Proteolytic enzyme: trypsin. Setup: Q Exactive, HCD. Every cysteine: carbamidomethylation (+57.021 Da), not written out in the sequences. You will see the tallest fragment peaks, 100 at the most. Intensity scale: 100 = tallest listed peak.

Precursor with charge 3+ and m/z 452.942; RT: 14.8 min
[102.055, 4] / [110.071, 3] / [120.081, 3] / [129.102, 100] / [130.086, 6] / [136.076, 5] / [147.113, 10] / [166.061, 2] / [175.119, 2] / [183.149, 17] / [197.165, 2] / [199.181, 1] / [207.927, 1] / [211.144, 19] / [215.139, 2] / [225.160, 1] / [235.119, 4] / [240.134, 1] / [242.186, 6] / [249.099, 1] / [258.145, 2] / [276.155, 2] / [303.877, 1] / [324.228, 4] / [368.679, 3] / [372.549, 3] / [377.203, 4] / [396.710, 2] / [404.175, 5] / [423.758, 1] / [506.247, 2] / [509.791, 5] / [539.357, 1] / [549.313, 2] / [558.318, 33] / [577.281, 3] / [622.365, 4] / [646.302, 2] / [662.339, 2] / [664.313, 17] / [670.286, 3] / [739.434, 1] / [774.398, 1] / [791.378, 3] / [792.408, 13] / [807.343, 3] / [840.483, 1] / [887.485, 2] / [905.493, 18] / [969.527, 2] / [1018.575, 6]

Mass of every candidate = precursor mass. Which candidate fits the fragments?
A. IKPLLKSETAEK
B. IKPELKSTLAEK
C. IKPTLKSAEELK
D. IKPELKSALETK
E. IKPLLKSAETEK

IKPLLKSAETEK, labeled E.

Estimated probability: 99%
Peak identities: y1-H2O 129.102, y10²⁺ 558.318, int. PL 211.144, y8 905.493, int. PL-CO 183.149, y6 664.313, y7 792.408, y1 147.113, y1-NH3 130.086, b2 242.186, y9 1018.575, y9²⁺ 509.791, int. PLL 324.228, y11²⁺ 622.365, y3 377.203, E immonium 102.055, y5 577.281, y10³⁺ 372.549, y2-H2O 258.145, y6-H2O 646.302, y10-H2O²⁺ 549.313, y2 276.155, y7²⁺ 396.710, y4 506.247, y8-H2O 887.485, y7-H2O 774.398, int. PLLKS 539.357, b2-NH3 225.160